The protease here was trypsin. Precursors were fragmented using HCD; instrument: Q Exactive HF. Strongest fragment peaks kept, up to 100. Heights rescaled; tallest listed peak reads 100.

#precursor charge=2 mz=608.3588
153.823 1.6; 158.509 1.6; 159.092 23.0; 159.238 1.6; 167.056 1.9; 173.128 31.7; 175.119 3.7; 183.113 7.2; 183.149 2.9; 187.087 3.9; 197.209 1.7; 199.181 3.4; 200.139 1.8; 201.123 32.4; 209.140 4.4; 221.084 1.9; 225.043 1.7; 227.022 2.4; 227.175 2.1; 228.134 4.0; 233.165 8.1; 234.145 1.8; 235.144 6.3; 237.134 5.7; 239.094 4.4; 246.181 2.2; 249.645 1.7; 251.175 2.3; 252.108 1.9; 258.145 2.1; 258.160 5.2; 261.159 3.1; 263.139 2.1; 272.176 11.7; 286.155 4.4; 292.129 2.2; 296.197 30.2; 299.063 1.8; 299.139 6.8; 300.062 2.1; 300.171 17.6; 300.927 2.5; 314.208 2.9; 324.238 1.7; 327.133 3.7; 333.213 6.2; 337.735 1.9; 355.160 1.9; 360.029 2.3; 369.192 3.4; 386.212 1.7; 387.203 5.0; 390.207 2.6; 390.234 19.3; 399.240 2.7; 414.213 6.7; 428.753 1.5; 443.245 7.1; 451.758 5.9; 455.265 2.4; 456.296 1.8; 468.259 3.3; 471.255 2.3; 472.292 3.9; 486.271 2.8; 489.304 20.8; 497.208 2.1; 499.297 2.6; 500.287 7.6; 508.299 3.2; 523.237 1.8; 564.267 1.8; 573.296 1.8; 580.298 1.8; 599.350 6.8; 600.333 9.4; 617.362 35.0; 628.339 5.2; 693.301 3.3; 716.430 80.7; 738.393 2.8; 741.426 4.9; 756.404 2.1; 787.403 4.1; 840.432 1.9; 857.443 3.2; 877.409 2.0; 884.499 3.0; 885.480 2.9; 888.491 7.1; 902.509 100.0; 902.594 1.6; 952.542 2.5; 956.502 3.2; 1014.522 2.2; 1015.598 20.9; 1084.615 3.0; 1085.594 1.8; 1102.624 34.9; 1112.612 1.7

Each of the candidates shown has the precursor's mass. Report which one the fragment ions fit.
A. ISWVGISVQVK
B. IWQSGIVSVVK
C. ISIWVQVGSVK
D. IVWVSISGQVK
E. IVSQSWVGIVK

The answer is ISIWVQVGSVK, option C. In terms of matched b and y ions, the counts are 7 for A, 3 for B, 15 for C, 3 for D and 3 for E.

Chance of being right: 99%
Fragment ions: 246.18 is y2, 333.21 is y3, 390.23 is y4, 489.30 is y5, 617.36 is y6, 716.43 is y7, 902.51 is y8, 451.76 is y8++, 1015.60 is y9, 508.30 is y9++, 1102.62 is y10, 201.12 is b2, 314.21 is b3, 500.29 is b4, 599.35 is b5, 600.33 is y6-NH3, 884.50 is y8-H2O, 885.48 is y8-NH3, 443.25 is y8-NH3++, 499.30 is y9-H2O++, 1084.62 is y10-H2O, 1085.59 is y10-NH3, 183.11 is b2-H2O, 296.20 is b3-H2O, 173.13 is a2, 472.29 is a4, 200.14 is internal-VQ-CO, 228.13 is internal-VQ, 258.16 is internal-WV-CO, 272.18 is internal-IW-CO, 286.16 is internal-WV, 300.17 is internal-IW, 369.19 is internal-SIW-H2O, 387.20 is internal-SIW, 399.24 is internal-IWV, 414.21 is internal-WVQ, 486.27 is internal-SIWV, 159.09 is immonium W
Likely co-fragmented peptide: YYFIEINPR, 2+, precursor 607.81. Ions: 175.12 is y1, 327.13 is b2, 386.21 is y3, 628.34 is y5, 741.43 is y6, 888.49 is y7